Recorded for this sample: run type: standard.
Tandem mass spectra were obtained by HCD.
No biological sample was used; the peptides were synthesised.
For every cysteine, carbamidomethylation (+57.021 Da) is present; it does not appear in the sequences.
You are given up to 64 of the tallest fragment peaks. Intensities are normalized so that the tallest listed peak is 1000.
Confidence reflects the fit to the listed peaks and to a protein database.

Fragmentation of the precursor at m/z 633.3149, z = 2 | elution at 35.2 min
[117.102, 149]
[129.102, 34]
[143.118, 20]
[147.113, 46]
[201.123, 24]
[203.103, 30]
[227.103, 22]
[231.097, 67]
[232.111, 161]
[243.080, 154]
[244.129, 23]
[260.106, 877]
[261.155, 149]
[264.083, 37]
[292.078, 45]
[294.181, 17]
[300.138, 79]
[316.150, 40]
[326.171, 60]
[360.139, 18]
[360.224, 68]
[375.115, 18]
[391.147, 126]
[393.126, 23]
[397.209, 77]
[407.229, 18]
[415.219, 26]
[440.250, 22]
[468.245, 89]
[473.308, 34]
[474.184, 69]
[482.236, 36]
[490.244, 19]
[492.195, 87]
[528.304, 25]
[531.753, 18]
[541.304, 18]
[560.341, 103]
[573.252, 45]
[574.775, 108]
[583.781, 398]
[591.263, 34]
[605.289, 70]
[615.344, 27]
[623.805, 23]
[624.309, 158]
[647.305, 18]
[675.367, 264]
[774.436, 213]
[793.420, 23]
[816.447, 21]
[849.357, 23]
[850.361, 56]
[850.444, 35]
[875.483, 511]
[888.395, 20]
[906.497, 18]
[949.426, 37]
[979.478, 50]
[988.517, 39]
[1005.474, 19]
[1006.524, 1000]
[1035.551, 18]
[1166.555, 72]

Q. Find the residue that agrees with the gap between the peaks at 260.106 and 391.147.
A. Between the peaks lies a gap of 131.041, matching methionine (M), for which the residue mass is 131.040.

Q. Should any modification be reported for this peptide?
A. None to report.

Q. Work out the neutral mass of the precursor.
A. 1264.615 Da, where the mass equals 2 times (m/z − 1.00728).

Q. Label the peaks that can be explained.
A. 147.113: y1 +K, 261.155: y2 +N, 360.224: y3 +V, 473.308: y4 +L, 560.341: y5 +S, 675.367: y6 +D, 774.436: y7 +V, 875.483: y8 +T, 1006.524: y9 +M, 1166.555: y10 +C, 583.781: y10++, 260.106: b2 +VC, 391.147: b3 +M, 492.195: b4 +T, 591.263: b5 +V, 1005.474: b9, 129.102: y1-H2O, 244.129: y2-NH3, 988.517: y9-H2O, 574.775: y10-H2O++, 474.184: b4-H2O, 573.252: b5-H2O, 888.395: b8-H2O, 232.111: a2, 624.309: parent-H2O++, 201.123: int(TV), 264.083: int(CM-CO), 292.078: int(CM), 316.150: int(TVD), 375.115: int(CMT-H2O), 393.126: int(CMT), 415.219: int(VDSL)

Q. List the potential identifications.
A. VCMTVDSLVNK
Confidence in the match: very high, 99%